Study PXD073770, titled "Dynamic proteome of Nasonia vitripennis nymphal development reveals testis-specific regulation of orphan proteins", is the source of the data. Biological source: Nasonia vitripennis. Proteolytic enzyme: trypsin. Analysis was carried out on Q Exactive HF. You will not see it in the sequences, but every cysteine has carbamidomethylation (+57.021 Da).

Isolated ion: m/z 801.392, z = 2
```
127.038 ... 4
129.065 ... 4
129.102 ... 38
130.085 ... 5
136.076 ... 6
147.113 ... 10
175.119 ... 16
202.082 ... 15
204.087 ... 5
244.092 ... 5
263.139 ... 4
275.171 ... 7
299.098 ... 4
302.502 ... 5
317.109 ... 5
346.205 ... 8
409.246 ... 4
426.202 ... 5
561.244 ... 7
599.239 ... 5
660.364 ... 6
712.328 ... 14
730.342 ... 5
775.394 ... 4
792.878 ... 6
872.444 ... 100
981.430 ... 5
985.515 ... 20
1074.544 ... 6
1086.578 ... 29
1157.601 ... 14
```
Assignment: NSDQATLPDNTVAQK
Estimated confidence: 99%
Not ruled out: -
Matched intensity: 81%; Cleavages seen: 11 of 14; Observed mass: 1600.769 Da
Interpreted peaks: 147.113 is y1 +K, 275.171 is y2 +Q, 346.205 is y3 +A, 660.364 is y6 +NTV, 775.394 is y7 +D, 872.444 is y8 +P, 985.515 is y9 +L, 1086.578 is y10 +T, 1157.601 is y11 +A, 202.082 is b2 +NS, 317.109 is b3 +D, 730.342 is b7, 129.102 is y1-H2O, 130.085 is y1-NH3, 299.098 is b3-H2O, 599.239 is b6-H2O, 712.328 is b7-H2O, 792.878 is parent-NH3++, 244.092 is internal DQ